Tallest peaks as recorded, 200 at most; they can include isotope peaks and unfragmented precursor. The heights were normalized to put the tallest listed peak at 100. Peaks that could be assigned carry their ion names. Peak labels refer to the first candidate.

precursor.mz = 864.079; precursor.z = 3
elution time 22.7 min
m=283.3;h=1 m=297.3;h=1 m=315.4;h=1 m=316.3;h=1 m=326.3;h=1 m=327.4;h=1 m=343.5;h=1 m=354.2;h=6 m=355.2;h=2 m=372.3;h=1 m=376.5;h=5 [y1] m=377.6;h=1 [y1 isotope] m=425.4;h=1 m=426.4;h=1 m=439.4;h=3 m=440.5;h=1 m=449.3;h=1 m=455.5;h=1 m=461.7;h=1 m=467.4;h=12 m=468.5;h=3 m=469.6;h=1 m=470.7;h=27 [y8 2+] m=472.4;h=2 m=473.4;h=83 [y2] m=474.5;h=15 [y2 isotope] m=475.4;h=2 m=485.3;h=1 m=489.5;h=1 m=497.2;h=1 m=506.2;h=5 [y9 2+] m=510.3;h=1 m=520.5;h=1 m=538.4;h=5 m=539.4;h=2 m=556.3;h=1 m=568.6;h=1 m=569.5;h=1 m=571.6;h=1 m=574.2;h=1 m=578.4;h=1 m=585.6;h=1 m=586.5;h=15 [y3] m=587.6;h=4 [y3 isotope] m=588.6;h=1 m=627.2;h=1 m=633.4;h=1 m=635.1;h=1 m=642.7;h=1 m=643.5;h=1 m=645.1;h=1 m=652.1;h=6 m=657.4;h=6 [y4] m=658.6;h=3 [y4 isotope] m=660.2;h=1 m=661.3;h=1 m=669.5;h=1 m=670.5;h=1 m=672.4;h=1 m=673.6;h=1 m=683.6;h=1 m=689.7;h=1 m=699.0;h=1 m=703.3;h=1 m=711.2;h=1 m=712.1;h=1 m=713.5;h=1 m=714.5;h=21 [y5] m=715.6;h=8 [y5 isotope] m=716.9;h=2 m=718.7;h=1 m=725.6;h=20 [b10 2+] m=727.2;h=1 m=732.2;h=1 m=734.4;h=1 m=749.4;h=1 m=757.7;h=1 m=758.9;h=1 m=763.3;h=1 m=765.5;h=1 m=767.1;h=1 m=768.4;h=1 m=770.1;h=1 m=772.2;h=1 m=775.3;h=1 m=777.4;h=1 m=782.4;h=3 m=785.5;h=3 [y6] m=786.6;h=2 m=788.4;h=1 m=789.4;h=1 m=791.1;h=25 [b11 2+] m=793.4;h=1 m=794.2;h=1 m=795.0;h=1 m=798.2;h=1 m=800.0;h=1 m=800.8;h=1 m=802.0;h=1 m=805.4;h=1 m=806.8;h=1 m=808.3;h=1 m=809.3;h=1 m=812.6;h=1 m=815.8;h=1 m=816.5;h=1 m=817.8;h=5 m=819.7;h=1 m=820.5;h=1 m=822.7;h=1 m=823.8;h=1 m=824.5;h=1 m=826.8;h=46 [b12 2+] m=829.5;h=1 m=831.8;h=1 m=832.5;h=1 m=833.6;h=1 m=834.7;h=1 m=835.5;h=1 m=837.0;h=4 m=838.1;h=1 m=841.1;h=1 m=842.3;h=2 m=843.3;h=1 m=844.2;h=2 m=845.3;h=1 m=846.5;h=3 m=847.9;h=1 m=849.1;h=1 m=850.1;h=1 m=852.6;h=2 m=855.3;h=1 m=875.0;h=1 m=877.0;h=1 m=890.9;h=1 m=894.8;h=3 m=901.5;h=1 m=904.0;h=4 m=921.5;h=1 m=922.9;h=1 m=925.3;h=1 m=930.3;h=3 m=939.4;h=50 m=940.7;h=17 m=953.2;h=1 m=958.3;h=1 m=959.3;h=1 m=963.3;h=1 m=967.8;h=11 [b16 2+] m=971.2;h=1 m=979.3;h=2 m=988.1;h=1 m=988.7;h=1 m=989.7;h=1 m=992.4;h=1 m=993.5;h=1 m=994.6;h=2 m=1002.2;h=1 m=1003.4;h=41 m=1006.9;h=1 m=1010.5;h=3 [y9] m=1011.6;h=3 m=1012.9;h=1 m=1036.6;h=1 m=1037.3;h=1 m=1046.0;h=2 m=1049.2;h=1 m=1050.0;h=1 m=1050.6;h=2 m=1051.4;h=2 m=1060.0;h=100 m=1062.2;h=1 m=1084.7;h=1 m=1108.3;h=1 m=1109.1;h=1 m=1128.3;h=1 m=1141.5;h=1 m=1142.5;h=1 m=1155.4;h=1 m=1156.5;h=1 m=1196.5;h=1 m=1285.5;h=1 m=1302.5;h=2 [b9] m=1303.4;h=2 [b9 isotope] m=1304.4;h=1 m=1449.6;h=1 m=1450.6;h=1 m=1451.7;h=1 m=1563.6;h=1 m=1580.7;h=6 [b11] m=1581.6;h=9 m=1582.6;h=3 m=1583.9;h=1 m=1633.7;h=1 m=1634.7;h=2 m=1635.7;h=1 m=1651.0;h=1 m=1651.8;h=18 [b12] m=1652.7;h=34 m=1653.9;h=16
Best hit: [TMT6plex]-DNDSESDYM[Oxidation]FMAPGAGAIPK[TMT6plex]
Probability: 98%
Mods: a TMT 6/10/11-plex tag on the N-terminus, oxidation on M9 and a TMT 6/10/11-plex tag on K20
Chemical formula: C106[13C]8H174N24[15N]2O38S2
Calculated monoisotopic mass: 2589.2133 Da
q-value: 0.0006
Protein match: Insulin receptor substrate 4 (IRS4, O14654)
Precursor neutral mass: 2589.215 Da

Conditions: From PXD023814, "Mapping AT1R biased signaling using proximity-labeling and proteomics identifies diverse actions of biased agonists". Organism(s): Homo sapiens. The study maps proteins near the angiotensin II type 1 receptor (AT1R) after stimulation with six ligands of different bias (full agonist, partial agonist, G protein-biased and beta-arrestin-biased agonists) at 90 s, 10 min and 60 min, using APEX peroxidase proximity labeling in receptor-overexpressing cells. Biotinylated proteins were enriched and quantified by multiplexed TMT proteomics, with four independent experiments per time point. Sample details: material: cells (streptavidin-enriched proximity-labeled proteins); genotype: doxycycline-inducible AT1R-APEX overexpression; extract: biotin-streptavidin enrichment; method: TMT multiplexed labeling, Orbitrap. Digest: trypsin. Fragment ions were generated by CID. The fragment scans are low resolution (about ±0.5 m/z).